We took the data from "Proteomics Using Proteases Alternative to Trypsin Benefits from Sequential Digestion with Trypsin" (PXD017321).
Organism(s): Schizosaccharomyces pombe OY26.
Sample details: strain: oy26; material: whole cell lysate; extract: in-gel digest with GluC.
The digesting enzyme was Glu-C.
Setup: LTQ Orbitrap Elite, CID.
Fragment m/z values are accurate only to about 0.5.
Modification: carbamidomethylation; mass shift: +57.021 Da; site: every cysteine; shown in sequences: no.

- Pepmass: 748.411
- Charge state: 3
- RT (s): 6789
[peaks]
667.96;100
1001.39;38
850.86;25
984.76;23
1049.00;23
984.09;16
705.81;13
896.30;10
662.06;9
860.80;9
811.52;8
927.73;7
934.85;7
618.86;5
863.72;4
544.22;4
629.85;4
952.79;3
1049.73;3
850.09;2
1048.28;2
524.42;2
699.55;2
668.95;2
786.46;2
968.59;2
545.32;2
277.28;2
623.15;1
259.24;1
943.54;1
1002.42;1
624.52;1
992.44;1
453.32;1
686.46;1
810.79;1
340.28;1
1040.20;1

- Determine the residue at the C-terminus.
  E, that is, glutamate.

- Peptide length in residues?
  Residues: 21.

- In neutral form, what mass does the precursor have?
  (m/z − 1.00728) × 3 = 2242.211 Da.

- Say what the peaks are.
  * 544.22 = y(5)
* 860.80 = y(16)^2
* 896.30 = y(17)^2
* 952.79 = y(18)^2
* 1001.39 = y(19)^2
* 667.96 = y(19)^3
* 705.81 = y(20)^3
* 524.42 = b(5)
* 850.86 = b(16)^2
* 934.85 = b(18)^2
* 984.09 = b(19)^2
* 662.06 = y(19)-H2O^3 or y(19)-NH3^3
* 545.32 = y(5) isotope

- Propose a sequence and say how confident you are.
  [Acetyl]-SLPIAVYSLSVKGKDVPAVEE - 0.99